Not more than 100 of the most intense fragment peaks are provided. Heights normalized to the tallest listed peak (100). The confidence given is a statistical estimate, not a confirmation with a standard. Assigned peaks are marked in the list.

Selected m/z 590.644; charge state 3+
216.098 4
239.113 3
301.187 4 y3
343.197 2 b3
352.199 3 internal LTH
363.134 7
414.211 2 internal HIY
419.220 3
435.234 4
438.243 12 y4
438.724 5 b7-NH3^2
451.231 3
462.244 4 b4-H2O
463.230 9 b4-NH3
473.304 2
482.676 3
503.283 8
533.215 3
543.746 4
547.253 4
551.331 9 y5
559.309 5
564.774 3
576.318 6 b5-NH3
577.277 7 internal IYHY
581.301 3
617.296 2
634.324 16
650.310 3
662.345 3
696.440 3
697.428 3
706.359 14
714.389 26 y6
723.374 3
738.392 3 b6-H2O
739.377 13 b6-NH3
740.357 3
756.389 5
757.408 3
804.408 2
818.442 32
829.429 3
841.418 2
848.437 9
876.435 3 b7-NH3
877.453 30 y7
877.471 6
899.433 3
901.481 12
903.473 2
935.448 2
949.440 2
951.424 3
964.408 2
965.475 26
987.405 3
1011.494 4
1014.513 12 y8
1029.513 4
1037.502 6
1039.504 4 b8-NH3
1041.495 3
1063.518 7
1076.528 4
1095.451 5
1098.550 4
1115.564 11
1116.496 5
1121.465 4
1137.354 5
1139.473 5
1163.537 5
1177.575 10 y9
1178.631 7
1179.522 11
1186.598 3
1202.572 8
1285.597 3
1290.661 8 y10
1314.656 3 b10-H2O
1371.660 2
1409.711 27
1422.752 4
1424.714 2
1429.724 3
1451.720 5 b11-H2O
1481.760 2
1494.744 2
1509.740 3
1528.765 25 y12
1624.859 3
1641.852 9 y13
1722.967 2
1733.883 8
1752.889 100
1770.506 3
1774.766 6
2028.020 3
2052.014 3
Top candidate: QLTHIYHYYIHGPK
Est. probability: 99%
Modified residues: none
Elemental formula: C85H120N22O20
Monoisotopic mass: 1768.9049 Da
Share of listed intensity explained: 30%
Protein match: Structural maintenance of chromosomes flexible hinge domain-containing protein 1 (Smchd1, Q6P5D8)
Taxon: Mus musculus
Precursor neutral mass: 1768.910 Da

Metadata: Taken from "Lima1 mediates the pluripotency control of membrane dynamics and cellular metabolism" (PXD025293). Material from Mus musculus was analysed. Recorded for this sample: treatment: proximity-dependent biotinylation of Lima1 interactors; extract: anti-biotin antibody enrichment of biotinylated peptides. The protease here was trypsin. The instrument in this experiment was timsTOF Pro. Processing: isotope clusters collapsed and converted to charge 1; other peaks left as measured.